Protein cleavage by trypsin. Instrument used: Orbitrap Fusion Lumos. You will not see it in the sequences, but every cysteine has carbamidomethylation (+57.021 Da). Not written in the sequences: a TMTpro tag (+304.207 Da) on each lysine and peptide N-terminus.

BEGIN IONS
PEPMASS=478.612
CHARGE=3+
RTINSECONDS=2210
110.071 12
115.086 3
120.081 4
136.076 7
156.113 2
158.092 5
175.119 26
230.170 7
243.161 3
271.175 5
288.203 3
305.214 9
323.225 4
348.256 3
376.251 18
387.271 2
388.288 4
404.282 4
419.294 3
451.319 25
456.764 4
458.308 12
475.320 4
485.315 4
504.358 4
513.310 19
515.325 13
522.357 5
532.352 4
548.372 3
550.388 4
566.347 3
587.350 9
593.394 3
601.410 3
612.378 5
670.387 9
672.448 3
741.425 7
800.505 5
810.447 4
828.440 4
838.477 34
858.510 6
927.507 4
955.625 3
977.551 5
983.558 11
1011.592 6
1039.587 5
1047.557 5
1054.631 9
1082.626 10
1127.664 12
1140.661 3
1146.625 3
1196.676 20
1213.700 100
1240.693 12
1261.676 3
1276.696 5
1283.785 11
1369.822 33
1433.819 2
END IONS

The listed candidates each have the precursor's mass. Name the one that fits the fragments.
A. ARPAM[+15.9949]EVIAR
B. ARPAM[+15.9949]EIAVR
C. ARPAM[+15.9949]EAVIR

C. The number of matched b and y ions is 5 for A, 5 for B and 9 for C.

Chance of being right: 99%
Fragment annotation:
  158.092 y1-NH3
  175.119 y1
  271.175 y2-NH3
  288.203 y2
  305.214 intact tag
  348.256 a1
  376.251 b1
  387.271 y3
  458.308 y4
  504.358 a2
  515.325 b2-NH3
  532.352 b2
  587.350 y5
  601.410 a3
  612.378 b3-NH3
  670.387 y6-CH4SO
  741.425 y7-CH4SO
  838.477 y8-CH4SO
  983.558 b7-CH4SO
  1047.557 b7
  1082.626 b8-CH4SO
  1146.625 b8
  1433.819 prec